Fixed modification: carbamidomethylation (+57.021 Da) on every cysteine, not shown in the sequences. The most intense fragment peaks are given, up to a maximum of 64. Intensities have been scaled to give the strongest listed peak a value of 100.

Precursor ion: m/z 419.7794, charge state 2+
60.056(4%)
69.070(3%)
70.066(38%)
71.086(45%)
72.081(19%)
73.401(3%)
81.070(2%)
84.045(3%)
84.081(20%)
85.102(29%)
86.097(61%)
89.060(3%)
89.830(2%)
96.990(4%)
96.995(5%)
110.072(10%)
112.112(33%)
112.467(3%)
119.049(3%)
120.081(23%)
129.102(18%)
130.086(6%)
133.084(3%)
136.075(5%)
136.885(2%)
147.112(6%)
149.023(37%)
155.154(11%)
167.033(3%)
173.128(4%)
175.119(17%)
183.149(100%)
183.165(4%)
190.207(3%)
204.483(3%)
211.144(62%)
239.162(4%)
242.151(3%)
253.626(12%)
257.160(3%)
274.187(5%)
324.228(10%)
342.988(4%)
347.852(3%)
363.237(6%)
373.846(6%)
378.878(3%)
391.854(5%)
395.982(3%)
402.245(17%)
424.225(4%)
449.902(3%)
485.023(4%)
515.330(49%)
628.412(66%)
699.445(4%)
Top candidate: IPLQIVR
Estimated confidence: 45%
Other contenders: LPIQIVR, 45%; anything else, 10%
These differ only by I and L, which have the same mass.
Observed mass: 837.544 Da
Annotated peaks for the first candidate:
60.056(4%) <?>
69.070(3%) <?>
70.066(38%) <P immonium>
71.086(45%) <?>
72.081(19%) <V immonium>
73.401(3%) <?>
81.070(2%) <?>
84.045(3%) <Q-NH3 immonium>
84.081(20%) <?>
85.102(29%) <?>
86.097(61%) <L/I immonium>
89.060(3%) <?>
89.830(2%) <?>
96.990(4%) <?>
96.995(5%) <?>
110.072(10%) <?>
112.112(33%) <?>
112.467(3%) <?>
119.049(3%) <?>
120.081(23%) <?>
129.102(18%) <?>
130.086(6%) <?>
133.084(3%) <?>
136.075(5%) <?>
136.885(2%) <?>
147.112(6%) <?>
149.023(37%) <?>
155.154(11%) <?>
167.033(3%) <?>
173.128(4%) <?>
175.119(17%) <y1>
183.149(100%) <a2>
183.165(4%) <?>
190.207(3%) <?>
204.483(3%) <?>
211.144(62%) <b2>
239.162(4%) <?>
242.151(3%) <internal-LQ>
253.626(12%) <?>
257.160(3%) <y2-NH3>
274.187(5%) <y2>
324.228(10%) <b3>
342.988(4%) <?>
347.852(3%) <?>
363.237(6%) <y6^2>
373.846(6%) <?>
378.878(3%) <?>
391.854(5%) <?>
395.982(3%) <?>
402.245(17%) <?>
424.225(4%) <?>
449.902(3%) <?>
485.023(4%) <?>
515.330(49%) <y4>
628.412(66%) <y5>
699.445(4%) <?>

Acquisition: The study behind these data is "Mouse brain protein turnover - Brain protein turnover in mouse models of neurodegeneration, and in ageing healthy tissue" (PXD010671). The sample under study is from Mus musculus. Sample details: medium: heavy lysine (13C6-lysine) diet. Cleaved with trypsin. Data were collected with HCD fragmentation on Q Exactive.